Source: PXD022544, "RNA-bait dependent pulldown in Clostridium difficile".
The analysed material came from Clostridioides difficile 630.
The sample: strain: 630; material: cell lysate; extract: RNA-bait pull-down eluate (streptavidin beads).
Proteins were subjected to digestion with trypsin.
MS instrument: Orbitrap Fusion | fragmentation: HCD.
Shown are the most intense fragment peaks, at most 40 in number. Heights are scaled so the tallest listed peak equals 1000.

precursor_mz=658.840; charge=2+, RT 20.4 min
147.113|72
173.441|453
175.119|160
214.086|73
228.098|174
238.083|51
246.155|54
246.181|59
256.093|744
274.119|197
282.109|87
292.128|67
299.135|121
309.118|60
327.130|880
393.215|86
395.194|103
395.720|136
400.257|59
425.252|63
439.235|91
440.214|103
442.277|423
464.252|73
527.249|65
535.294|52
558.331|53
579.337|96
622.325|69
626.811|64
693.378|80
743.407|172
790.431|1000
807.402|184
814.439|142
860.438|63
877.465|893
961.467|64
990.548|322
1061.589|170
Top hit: [Delta:H(2)C(2)]-DNALSPNHPVAR
P(correct): 85%
Intensity explained: 73%
Cleavages seen: 9 of 11
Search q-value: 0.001
Protein: Pyruvate:ferredoxin oxidoreductase (pfo, Q183B6)
Location: 205-216
Measured neutral mass: 1315.665 Da
Residues whose order the peaks leave open: D1-N2, P9-V10
Marked peaks: 175.119 y1 | 228.098 a2 | 238.083 b2-H2O | 246.155 y2 | 256.093 b2 | 299.135 a3 | 309.118 b3-H2O | 327.130 b3 | 395.720 y7^2 | 425.252 y4-NH3 | 439.235 y8^2 | 440.214 b4 | 442.277 y4 | 527.249 b5 | 579.337 y5 | 693.378 y6 | 790.431 y7 | 860.438 y8-NH3 | 877.465 y8 | 990.548 y9 | 1061.589 y10